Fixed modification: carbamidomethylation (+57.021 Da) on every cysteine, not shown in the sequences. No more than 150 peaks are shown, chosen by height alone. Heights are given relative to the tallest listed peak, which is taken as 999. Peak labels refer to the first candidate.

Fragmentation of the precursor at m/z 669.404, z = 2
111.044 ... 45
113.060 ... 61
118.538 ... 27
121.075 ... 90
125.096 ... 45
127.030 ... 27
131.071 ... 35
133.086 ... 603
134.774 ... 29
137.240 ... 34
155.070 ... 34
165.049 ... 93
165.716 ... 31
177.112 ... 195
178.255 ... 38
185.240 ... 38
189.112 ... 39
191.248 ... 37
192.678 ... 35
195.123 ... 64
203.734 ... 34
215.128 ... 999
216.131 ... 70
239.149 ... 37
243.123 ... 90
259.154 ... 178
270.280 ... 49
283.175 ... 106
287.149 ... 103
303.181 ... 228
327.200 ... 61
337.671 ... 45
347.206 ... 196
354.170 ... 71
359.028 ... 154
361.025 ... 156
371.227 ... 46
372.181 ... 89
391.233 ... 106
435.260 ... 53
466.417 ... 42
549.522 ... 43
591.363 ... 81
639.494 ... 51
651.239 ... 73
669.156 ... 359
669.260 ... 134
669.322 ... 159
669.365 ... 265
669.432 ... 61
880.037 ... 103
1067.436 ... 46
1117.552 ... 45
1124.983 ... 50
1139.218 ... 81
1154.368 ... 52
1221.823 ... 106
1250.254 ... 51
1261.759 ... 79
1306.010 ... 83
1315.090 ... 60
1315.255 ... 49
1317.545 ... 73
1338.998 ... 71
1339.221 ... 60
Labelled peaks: 303.181 -> y2, 371.227 -> b3
Matches:
1. LEKRLGGLAPQR | weak
Observed mass: 1336.793 Da

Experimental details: Sample source (organism): Homo sapiens. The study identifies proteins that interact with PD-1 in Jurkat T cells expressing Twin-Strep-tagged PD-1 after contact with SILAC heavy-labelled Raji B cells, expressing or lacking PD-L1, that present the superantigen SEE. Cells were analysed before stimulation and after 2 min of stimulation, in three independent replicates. Recorded for this sample: strain: Jurkat T cells with heavy-labelled Raji B cells; material: PD-1-OST affinity-purified complexes from cell lysate; extract: Strep-Tactin affinity purification. The proteins underwent trypsin digestion. Tandem mass spectra were obtained on Orbitrap Fusion Lumos. Fragment peaks have been charge-reduced to 1+ wherever their charge could be determined.